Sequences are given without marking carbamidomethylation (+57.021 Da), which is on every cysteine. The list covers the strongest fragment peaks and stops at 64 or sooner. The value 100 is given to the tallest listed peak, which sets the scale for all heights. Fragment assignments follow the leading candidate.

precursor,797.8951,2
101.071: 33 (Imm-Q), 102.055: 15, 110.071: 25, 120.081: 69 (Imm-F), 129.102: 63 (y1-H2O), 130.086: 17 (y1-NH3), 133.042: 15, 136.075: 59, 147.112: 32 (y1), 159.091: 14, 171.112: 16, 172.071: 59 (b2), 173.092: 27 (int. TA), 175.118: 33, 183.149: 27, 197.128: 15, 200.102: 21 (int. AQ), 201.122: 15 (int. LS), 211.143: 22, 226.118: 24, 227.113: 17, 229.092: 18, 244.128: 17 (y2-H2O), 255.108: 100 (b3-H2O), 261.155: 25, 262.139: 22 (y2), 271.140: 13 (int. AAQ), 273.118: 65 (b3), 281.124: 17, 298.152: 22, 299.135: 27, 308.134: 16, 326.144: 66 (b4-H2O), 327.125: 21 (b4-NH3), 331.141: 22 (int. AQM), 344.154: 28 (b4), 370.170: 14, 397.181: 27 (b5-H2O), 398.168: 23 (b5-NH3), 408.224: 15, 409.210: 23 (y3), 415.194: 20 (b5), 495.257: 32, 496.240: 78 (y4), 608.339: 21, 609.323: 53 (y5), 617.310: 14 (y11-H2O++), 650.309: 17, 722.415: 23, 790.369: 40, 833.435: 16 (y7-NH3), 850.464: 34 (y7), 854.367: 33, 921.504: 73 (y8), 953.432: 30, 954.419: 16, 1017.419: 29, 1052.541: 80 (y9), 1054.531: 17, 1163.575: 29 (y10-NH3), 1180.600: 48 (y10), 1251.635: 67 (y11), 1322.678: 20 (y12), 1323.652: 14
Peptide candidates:
#1 GNTAAQMAQILSFN[+0.9840]K 99%
Modifications: deamidation on N14; Theoretical neutral mass: 1593.7821 Da; Error: -4.0 ppm; Share of listed intensity explained: 65%; Bond coverage: 12 of 14; Protein match: Serpin B6 (SERPINB6, P35237); Measured neutral mass: 1593.776 Da; Order taken from the database: G1-N2, Q9-I10

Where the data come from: The sample comes from Homo sapiens. Conditions of this sample: material: ejaculated spermatozoa. Protease: trypsin. The fragmentation method was HCD.